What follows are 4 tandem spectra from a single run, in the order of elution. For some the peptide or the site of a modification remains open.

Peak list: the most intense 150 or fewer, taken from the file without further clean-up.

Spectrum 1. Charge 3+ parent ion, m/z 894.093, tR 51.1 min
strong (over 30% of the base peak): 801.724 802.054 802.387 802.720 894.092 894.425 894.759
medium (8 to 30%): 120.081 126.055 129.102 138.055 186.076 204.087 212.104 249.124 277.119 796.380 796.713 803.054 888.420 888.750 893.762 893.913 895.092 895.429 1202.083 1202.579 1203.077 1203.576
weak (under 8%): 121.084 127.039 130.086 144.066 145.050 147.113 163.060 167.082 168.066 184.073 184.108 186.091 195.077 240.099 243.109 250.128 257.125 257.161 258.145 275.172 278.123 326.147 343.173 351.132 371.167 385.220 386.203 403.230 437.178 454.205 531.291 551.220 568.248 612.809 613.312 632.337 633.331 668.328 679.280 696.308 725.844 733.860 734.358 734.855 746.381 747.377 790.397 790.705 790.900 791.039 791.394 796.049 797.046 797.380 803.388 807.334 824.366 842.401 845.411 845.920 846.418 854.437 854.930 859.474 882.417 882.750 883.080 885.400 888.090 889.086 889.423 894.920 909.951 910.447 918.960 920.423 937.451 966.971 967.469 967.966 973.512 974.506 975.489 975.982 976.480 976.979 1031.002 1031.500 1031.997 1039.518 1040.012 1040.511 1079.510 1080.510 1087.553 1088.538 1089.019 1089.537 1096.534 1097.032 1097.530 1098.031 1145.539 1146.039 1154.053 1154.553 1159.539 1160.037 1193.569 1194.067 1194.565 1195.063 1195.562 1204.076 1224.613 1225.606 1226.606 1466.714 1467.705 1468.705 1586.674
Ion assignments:
* 894.425 = precursor^3 isotope
* 802.054 = y20^3
* 802.387 = y20^3 isotope
* 894.092 = precursor^3
* 894.759 = precursor^3 2nd isotope
* 802.720 = y20^3 2nd isotope
* 120.081 = F immonium
* 249.124 = a2
* 895.092 = precursor^3 3rd isotope
* 1202.579 = y20^2
* 1203.077 = y20^2 isotope
* 803.054 = y20^3 3rd isotope
* 277.119 = b2
* 888.420 = precursor-17^3
* 888.750 = precursor-17^3 isotope
* 129.102 = y1-18
* 1203.576 = y20^2 2nd isotope
* 1097.032 = y18^2
* 975.982 = y16^2
* 734.358 = y12^2 isotope
* 1097.530 = y18^2 isotope
* 1087.553 = y9
* 147.113 = y1
* 1194.565 = y20-17^2 isotope
* 326.147 = PNN internal
* 976.480 = y16^2 isotope
* 888.090 = precursor-18^3
* 746.381 = y6
* 1194.067 = y20-17^2
* 889.086 = precursor-17^3 2nd isotope
* 1204.076 = y20^2 3rd isotope
* 1154.553 = y19^2 isotope
* 1154.053 = y19^2
* 258.145 = y2-17
* 733.860 = y12^2
* 275.172 = y2
* 386.203 = y3-17
* 1225.606 = y10 isotope
* 454.205 = PNNQ internal
* 1467.705 = y12 isotope
* 1224.613 = y10
* 632.337 = y5
* 1031.500 = y17-17^2
* 973.512 = y8
* 1040.012 = y17^2
* 734.855 = y12^2 2nd isotope
* 1145.539 = y19-17^2
* 910.447 = y15-18^2 isotope
* 790.900 = y13^2 isotope
* 1466.714 = y12
* 790.397 = y13^2
* 612.809 = y10^2
* 974.506 = y8 isotope
* 130.086 = y1-17
* 1193.569 = y20-18^2
* 250.128 = a2 isotope
* 889.423 = precursor-17^3 3rd isotope
* 613.312 = y10^2 isotope
* 909.951 = y15-18^2
* 1031.997 = y17-17^2 isotope
* 967.469 = y16-17^2
* 257.161 = y2-18
* 1031.002 = y17-18^2
* 385.220 = y3-18
* 1098.031 = y18^2 2nd isotope
* 403.230 = y3
* 1468.705 = y12 2nd isotope
* 1040.511 = y17^2 isotope
* 568.248 = PNNQN internal
* 976.979 = y16^2 2nd isotope
* 1146.039 = y19-17^2 isotope
* 859.474 = y7
* 967.966 = y16-17^2 isotope
* 668.328 = y11-17^2
* 1195.063 = y20-17^2 2nd isotope
* 121.084 = F immonium isotope
* 854.437 = y14^2
* 918.960 = y15^2
* 1195.562 = y20-17^2 3rd isotope
* 966.971 = y16-18^2
* 1226.606 = y10 2nd isotope
* 278.123 = b2 isotope
* 531.291 = y4
Proposed sequence: FEPNNQNQ[Deamidated]QINQHNNLNTQQQK [unlikely, 20%]; alternatively FEPNN[Deamidated]QNQQINQHNNLNTQQQK [unlikely, 20%]; alternatively FEPNNQNQQ[Deamidated]INQHNNLNTQQQK [unlikely, 15%]; alternatively FEPNNQNQQIN[Deamidated]QHNNLNTQQQK [unlikely, 10%]; alternatively another sequence or form [unlikely, 35%]
The doubt is over which residue is modified.
Measured neutral mass: 2679.257 Da

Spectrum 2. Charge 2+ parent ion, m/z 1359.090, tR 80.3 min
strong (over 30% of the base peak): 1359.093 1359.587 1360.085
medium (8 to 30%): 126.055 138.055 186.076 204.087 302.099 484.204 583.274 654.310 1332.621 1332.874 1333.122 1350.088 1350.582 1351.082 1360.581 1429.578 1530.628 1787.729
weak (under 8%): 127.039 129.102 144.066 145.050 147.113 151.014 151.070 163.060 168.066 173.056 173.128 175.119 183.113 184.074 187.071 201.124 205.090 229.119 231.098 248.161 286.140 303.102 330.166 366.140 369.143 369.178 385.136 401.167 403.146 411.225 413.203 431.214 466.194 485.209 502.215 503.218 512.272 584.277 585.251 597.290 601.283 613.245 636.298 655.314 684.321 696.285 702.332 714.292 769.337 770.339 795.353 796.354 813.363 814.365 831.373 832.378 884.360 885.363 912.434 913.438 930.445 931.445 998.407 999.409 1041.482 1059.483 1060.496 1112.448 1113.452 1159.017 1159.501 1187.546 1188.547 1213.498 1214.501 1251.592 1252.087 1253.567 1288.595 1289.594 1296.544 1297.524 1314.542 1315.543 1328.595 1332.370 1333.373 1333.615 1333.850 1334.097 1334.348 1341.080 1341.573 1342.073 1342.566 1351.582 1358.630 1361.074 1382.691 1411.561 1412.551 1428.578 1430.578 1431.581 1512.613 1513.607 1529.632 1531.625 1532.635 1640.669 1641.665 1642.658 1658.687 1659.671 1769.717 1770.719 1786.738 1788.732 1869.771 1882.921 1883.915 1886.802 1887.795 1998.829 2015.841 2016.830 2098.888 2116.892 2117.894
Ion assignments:
* 1350.582 = precursor-18^2 isotope
* 1350.088 = precursor-18^2
* 484.204 = b5-18
* 1351.082 = precursor-18^2 2nd isotope
* 583.274 = b6-18
* 1429.578 = y13
* 302.099 = b3
* 654.310 = y6
* 1530.628 = y14
* 1787.729 = y16
* 769.337 = y7
* 1314.542 = y12
* 502.215 = b5
* 1213.498 = y11
* 813.363 = b8-18
* 930.445 = b9
* 1788.732 = y16 isotope
* 1430.578 = y13 isotope
* 1531.625 = y14 isotope
* 2116.892 = y19
* 1315.543 = y12 isotope
* 401.167 = b4
* 1658.687 = y15
* 1351.582 = precursor-18^2 3rd isotope
* 998.407 = y9
* 831.373 = b8
* 411.225 = y3
* 884.360 = y8
* 1886.802 = y17
* 2117.894 = y19 isotope
* 1112.448 = y10
* 601.283 = b6
* 770.339 = y7 isotope
* 1641.665 = y15-17
* 1288.595 = b12
* 1214.501 = y11 isotope
* 684.321 = b7-18
* 1887.795 = y17 isotope
* 1770.719 = y16-18 isotope
* 584.277 = b6-18 isotope
* 1187.546 = b11
* 1059.483 = b10
* 655.314 = y6 isotope
* 702.332 = b7
* 1769.717 = y16-18
* 201.124 = VT internal
* 485.209 = b5-18 isotope
* 248.161 = y2
* 1113.452 = y10 isotope
* 912.434 = b9-18
* 1289.594 = b12 isotope
* 931.445 = b9 isotope
* 129.102 = y1-18
* 1512.613 = y14-18
* 147.113 = y1
* 999.409 = y9 isotope
* 330.166 = EVT internal
* 1640.669 = y15-18
* 2015.841 = y18
* 1411.561 = y13-18
* 814.365 = b8-18 isotope
* 173.056 = b2
* 832.378 = b8 isotope
* 1642.658 = y15-17 isotope
* 885.363 = y8 isotope
* 2016.830 = y18 isotope
* 1188.547 = b11 isotope
* 597.290 = y5
* 1297.524 = y12-17
* 1513.607 = y14-18 isotope
* 229.119 = EV internal
* 231.098 = TE internal
* 183.113 = VT-18 internal
* 431.214 = TVTE internal
* 187.071 = GE internal
* 1431.581 = y13 2nd isotope
* 303.102 = b3 isotope
* 913.438 = b9-18 isotope
* 1060.496 = b10 isotope
* 2098.888 = y19-18
* 286.140 = GEV internal
* 173.128 = VT-28 internal
* 1532.635 = y14 2nd isotope
* 1296.544 = y12-18
* 636.298 = y6-18
* 1041.482 = b10-18
* 503.218 = b5 isotope
Proposed sequence: DGEVTVTEVEQTN[Deamidated]TTNNDDGGEYTK [confident, 99%]
Taxon: Bombyx mori; Measured neutral mass: 2716.165 Da

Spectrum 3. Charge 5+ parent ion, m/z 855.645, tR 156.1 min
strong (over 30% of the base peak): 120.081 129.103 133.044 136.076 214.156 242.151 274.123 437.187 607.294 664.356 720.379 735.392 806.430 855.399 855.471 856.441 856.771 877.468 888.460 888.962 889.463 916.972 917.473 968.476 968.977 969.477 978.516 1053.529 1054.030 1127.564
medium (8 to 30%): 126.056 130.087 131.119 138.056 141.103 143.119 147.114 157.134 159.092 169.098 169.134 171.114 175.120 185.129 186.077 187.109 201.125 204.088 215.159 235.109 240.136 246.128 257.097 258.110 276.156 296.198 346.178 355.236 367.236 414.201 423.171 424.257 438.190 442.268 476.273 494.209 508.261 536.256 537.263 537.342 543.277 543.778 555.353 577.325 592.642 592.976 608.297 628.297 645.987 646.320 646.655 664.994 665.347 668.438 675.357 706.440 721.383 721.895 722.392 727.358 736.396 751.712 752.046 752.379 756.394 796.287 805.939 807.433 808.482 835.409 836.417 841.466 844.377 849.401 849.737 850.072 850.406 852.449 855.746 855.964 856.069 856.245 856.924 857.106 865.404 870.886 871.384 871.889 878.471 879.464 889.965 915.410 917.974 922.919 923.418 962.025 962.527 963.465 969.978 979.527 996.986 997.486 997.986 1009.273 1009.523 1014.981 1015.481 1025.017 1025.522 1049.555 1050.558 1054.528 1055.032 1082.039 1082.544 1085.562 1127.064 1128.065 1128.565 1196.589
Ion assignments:
* 888.460 = y17^2
* 214.156 = a2
* 120.081 = F immonium
* 888.962 = y17^2 isotope
* 242.151 = b2
* 968.977 = y18^2 isotope
* 968.476 = y18^2
* 133.044 = C(cam) immonium
* 1054.030 = y20^2 isotope
* 889.463 = y17^2 2nd isotope
* 1053.529 = y20^2
* 969.477 = y18^2 2nd isotope
* 1127.564 = y21^2 isotope
* 175.120 = y1
* 537.342 = b5-18
* 1127.064 = y21^2
* 1054.528 = y20^2 2nd isotope
* 628.297 = PSTQVD internal
* 645.987 = y18^3
* 646.320 = y18^3 isotope
* 355.236 = b3
* 752.046 = y21^3 isotope
* 1128.065 = y21^2 2nd isotope
* 424.257 = b4-18
* 751.712 = y21^3
* 675.357 = y13^2
* 969.978 = y18^2 3rd isotope
* 889.965 = y17^2 3rd isotope
* 442.268 = b4
* 1025.522 = y19^2 isotope
* 752.379 = y21^3 2nd isotope
* 1128.565 = y21^2 3rd isotope
* 668.438 = b6
* 555.353 = b5
* 592.976 = y17^3 isotope
* 1055.032 = y20^2 3rd isotope
* 592.642 = y17^3
* 646.655 = y18^3 2nd isotope
* 1025.017 = y19^2
* 962.527 = b17^2 isotope
* 808.482 = y8
* 215.159 = a2 isotope
* 414.201 = PSTQ internal
* 962.025 = b17^2
Proposed sequence: [Carbamidomethyl]-AIISLLQNEQKPSTQVDVFGIC[Carbamidomethyl]PTEVSTSHEGGAVIVHR [unlikely, 30%]; alternatively another sequence or form [likely, 70%]
Measured neutral mass: 4273.189 Da

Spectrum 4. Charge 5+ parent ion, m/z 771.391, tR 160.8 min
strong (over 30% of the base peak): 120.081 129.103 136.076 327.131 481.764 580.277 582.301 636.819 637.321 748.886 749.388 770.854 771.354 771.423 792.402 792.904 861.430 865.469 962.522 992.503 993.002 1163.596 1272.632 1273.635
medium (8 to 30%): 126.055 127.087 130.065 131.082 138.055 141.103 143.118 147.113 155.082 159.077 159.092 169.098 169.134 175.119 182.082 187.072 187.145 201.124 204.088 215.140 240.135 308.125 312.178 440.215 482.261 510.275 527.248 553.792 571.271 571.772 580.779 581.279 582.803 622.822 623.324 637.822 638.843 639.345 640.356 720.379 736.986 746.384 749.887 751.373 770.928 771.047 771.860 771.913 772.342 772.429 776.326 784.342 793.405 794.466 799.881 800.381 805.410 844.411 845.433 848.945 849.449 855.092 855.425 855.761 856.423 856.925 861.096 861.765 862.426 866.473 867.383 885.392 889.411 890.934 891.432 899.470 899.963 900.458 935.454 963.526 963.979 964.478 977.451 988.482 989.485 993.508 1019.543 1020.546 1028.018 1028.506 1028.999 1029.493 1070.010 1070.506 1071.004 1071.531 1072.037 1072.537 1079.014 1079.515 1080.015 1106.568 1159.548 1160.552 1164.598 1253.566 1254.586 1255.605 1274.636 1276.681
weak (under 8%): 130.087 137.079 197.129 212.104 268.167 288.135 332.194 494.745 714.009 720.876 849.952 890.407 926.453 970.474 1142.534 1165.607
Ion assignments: none
Proposed sequence: unknown
Measured neutral mass: 3851.919 Da

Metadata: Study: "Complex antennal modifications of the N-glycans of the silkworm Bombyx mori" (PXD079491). Species sampled: Bombyx mori. The study characterises the N-glycome and N-glycoproteome of the silkworm Bombyx mori larvae and pupae, including virus-susceptible and virus-resistant strains, and finds glucuronylated and phosphorylcholine-modified glycans. The deposited run is a HILIC-enriched tryptic glycopeptide sample used to identify which proteins carry these glycans. Silkworm proteins, HILIC-enriched and trypsin-digested in solution (or gel bands in-gel digested), run on an Ultimate 3000 nano-HPLC with PepMap precolumn and a Q Exactive HF by LC-MS/MS. Conditions of this sample: extract: HILIC glycopeptide enrichment, trypsin in-solution digest. The sample was digested using trypsin. Spectra were acquired by HCD fragmentation; the instrument was Q Exactive HF.